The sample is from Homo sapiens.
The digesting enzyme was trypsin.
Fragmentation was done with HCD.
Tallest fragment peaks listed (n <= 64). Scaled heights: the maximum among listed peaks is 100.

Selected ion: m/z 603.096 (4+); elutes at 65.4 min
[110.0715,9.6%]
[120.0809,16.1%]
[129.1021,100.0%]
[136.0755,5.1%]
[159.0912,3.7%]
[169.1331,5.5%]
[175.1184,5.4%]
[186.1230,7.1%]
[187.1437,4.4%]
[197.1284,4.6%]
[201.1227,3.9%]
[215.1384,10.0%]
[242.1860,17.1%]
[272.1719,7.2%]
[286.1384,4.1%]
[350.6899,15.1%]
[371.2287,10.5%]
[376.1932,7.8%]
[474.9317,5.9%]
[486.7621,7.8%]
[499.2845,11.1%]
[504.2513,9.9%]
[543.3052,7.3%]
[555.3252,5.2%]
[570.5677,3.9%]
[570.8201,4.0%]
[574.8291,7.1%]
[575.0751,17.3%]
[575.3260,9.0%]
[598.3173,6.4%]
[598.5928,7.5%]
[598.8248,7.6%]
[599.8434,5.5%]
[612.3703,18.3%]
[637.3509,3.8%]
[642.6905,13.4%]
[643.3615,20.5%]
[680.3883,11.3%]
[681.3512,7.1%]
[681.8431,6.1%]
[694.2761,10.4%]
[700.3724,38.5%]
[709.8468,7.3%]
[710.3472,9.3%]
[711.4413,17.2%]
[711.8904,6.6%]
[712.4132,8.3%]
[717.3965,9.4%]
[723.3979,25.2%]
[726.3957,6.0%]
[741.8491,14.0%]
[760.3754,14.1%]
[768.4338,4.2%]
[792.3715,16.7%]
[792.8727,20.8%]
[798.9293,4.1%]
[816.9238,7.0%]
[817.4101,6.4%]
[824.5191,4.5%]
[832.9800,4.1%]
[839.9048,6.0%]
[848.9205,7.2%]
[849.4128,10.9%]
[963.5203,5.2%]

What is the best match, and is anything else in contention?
{"LKEIFDKIHSLLSGKPVQSGGR": "99%"}

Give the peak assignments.
175.1184 = y1 | 376.1932 = y4 | 504.2513 = y5 | 700.3724 = y7 | 350.6899 = y7++ | 486.7621 = y10++ | 543.3052 = y11++ | 599.8434 = y12++ | 643.3615 = y13++ | 711.8904 = y14++ | 474.9317 = y14+++ | 768.4338 = y15++ | 555.3252 = y16+++ | 963.5203 = y18++ | 642.6905 = y18+++ | 680.3883 = y19+++ | 723.3979 = y20+++ | 242.1860 = b2 | 371.2287 = b3 | 598.5928 = precursor-H2O++++ | 110.0715 = imm(H) | 120.0809 = imm(F)

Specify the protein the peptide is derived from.
mRNA export factor GLE1 (GLE1, Q53GS7), residues 441 to 462.